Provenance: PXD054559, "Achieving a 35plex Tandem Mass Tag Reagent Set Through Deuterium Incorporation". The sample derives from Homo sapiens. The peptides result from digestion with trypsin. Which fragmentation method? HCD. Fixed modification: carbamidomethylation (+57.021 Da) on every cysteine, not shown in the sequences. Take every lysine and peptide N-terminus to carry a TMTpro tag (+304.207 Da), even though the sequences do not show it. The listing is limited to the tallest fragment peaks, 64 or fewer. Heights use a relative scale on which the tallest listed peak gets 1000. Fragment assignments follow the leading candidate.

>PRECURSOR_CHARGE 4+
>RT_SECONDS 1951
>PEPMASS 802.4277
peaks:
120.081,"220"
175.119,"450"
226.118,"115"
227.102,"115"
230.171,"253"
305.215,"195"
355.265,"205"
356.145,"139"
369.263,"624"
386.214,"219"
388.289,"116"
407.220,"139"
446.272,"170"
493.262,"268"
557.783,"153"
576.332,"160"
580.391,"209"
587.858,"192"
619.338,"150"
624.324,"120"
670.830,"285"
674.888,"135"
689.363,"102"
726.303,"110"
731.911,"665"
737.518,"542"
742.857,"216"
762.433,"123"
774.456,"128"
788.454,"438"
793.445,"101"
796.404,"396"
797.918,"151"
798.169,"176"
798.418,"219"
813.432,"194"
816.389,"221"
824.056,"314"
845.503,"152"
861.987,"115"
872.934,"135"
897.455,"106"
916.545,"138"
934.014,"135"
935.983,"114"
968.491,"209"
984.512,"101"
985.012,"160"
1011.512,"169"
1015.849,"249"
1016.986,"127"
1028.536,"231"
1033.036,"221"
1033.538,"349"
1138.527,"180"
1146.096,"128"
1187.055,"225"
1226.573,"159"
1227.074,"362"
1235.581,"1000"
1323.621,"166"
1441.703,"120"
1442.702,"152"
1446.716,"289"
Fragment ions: y1 +R at 175.119, y3 +PN at 386.214, y7 at 813.432, y7 2+ at 407.220, y9 2+ +AT at 493.262, y10 2+ +E at 557.783, y12 2+ +PE at 670.830, y14 2+ +GS at 742.857, y15 2+ +F at 816.389, y16 2+ +L at 872.934, y19 2+ +SSN at 1016.986, y22 2+ +GGE at 1138.527, y23 2+ +P at 1187.055, y24 2+ +P at 1235.581, y24 3+ at 824.056, b1 +K at 737.518, b1 2+ at 369.263, b6 2+ at 587.858, b8 2+ +SS at 674.888, b9 2+ +N at 731.911, b10 2+ +L at 788.454, b11 2+ +F at 861.987, b13 2+ +GS at 934.014, y7-NH3 at 796.404, y8-NH3 at 897.455, y9-NH3 at 968.491, y11-NH3 at 1226.573, y12-NH3 at 1323.621, y24-NH3 2+ at 1227.074, precursor-H2O 4+ at 797.918, precursor-NH3 4+ at 798.169, internal PE at 227.102, internal PEE at 356.145, imm(F) at 120.081, intact tag at 305.215, precursor-NH3 4+ 13C at 798.418
Likeliest peptide: KPPGGESSNLFGSPEEATPSSRPNR
Confidence: 90%
PTMs: only the fixed ones; Calculated mass: 3205.6613 Da; Matched intensity: 67%; Bonds covered: 14 of 24; Protein: Jupiter microtubule associated homolog 2 (JPT2, Q9H910); Taxon: Homo sapiens; Observed mass: 3205.682 Da; Residues whose order the peaks leave open: G4-E6, G12-S13, P14-E15, A17-T18, P19-R22, P23-N24